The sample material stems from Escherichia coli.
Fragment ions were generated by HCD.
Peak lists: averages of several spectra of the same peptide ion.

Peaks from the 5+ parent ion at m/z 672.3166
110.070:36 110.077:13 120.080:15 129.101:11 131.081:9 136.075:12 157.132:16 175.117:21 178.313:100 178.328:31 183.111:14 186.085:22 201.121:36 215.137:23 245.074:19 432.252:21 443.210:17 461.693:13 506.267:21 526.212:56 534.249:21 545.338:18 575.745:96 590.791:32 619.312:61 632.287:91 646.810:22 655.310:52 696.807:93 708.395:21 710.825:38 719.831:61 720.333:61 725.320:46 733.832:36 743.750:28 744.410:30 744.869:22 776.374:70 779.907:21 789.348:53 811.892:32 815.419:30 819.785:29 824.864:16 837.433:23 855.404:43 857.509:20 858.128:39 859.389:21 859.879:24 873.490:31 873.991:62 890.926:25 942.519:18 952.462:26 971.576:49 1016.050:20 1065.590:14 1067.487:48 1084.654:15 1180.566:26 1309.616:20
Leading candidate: HM[+15.9949]TADAAAHEVIEGQASALEELDDEYLKER
Est. probability: 0.98
Mods: oxidation on M2; Molecular formula: C141H221N39O54S; Matched intensity: 58%
Peak annotations: 110.070 immonium H, 136.075 immonium Y, 175.117 y1, 186.085 int(GQ), 245.074 int(DE), 432.252 y3, 443.210 int(ALEE), 461.693 b9²⁺, 526.212 b10²⁺, 534.249 y8²⁺, 545.338 y4, 575.745 b11²⁺, 590.791 y9²⁺, 632.287 b12²⁺, 655.310 y10²⁺, 696.807 b13²⁺, 708.395 y5, 710.825 y11-H2O²⁺, 719.831 y11²⁺, 720.333 y11²⁺ isotope, 725.320 b14²⁺, 776.374 y12²⁺, 789.348 b15²⁺, 811.892 y13²⁺, 824.864 b16²⁺, 837.433 y6, 855.404 y14²⁺, 890.926 y15²⁺, 952.462 y7, 1067.487 y8, 1180.566 y9, 1309.616 y10